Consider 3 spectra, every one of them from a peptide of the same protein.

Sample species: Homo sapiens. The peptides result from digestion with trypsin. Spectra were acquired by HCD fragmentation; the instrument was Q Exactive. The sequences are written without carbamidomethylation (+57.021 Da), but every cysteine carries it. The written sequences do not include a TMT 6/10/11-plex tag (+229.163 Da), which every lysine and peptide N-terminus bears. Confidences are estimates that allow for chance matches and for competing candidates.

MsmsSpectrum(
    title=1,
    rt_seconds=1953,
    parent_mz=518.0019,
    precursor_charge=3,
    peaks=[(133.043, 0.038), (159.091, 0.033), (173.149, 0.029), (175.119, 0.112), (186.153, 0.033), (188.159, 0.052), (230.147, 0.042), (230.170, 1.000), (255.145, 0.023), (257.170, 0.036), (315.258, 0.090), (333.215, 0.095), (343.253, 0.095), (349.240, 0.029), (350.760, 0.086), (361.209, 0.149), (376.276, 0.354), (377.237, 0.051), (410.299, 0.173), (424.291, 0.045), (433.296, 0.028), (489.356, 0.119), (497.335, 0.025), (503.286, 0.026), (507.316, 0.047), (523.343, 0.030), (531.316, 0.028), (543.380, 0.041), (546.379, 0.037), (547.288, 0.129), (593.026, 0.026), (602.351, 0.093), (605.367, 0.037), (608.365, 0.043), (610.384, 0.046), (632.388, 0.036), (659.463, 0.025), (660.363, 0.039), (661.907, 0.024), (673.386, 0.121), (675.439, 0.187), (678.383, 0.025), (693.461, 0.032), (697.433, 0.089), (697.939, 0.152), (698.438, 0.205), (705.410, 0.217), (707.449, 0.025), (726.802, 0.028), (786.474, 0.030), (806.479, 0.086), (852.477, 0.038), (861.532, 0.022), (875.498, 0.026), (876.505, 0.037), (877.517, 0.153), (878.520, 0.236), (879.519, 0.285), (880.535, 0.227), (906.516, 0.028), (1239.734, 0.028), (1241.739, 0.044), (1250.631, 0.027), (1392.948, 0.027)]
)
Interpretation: IKFPTMK
Confidence: very strong
Could also be: -
Peaks accounted for: 376.276 (y1+), 507.316 (y2+), 608.365 (y3+), 705.410 (y4+), 852.477 (y5+), 605.367 (y6++), 343.253 (b1+), 350.760 (b2++), 424.291 (b3++), 523.343 (b5++), 315.258 (a1+), 230.170 (tag ion)

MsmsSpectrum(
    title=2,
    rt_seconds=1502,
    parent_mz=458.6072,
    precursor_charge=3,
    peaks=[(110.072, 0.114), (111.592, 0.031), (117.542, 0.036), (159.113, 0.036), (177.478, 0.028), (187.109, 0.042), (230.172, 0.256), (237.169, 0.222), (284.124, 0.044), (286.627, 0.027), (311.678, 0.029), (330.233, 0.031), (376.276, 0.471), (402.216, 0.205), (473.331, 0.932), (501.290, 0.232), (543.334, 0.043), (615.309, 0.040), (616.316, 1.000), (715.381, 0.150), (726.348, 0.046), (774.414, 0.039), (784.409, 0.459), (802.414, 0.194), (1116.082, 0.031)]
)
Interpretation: GDVDVSVPK
Confidence: very strong
Could also be: -
Peaks accounted for: 376.276 (y1+), 473.331 (y2+), 237.169 (y2++), 402.216 (b2+), 501.290 (b3+), 616.316 (b4+), 715.381 (b5+), 802.414 (b6+), 784.409 (b6-H2O+), 159.113 (VS-CO internal), 187.109 (VS internal), 230.172 (tag ion)

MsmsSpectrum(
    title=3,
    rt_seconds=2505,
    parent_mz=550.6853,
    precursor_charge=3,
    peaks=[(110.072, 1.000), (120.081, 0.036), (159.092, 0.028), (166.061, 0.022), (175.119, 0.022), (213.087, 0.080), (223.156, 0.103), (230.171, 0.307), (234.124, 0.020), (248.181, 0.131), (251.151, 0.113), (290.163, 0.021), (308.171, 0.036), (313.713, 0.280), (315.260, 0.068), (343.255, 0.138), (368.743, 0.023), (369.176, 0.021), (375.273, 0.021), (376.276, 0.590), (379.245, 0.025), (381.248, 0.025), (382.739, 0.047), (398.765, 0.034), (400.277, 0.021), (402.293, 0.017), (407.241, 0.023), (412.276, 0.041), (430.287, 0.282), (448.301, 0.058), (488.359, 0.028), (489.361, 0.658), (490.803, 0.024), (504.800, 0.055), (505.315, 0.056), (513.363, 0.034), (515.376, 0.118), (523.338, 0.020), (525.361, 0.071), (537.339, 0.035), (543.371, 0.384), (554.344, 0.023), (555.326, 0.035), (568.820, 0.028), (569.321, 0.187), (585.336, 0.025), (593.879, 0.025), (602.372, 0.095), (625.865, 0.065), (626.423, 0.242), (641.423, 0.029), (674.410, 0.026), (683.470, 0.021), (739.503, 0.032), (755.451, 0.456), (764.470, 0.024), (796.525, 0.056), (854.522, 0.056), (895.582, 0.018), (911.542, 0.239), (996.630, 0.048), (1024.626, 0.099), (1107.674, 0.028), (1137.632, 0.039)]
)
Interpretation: ISIPDVGLHLK
Confidence: very strong
Could also be: -
Peaks accounted for: 376.276 (y1+), 489.361 (y2+), 626.423 (y3+), 313.713 (y3++), 739.503 (y4+), 796.525 (y5+), 398.765 (y5++), 448.301 (y6++), 1107.674 (y8+), 554.344 (y8++), 343.255 (b1+), 430.287 (b2+), 543.371 (b3+), 755.451 (b5+), 854.522 (b6+), 911.542 (b7+), 1024.626 (b8+), 602.372 (y9-NH3++), 412.276 (b2-H2O+), 525.361 (b3-H2O+), 315.260 (a1+), 402.293 (a2+), 515.376 (a3+), 996.630 (a8+), 213.087 (PD internal), 223.156 (LH-CO internal), 251.151 (LH internal), 308.171 (GLH internal), 369.176 (PDVG internal), 407.241 (VGLH internal), 110.072 (immonium H), 230.171 (tag ion)

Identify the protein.
Neuroblast differentiation-associated protein AHNAK (AHNAK, Q09666).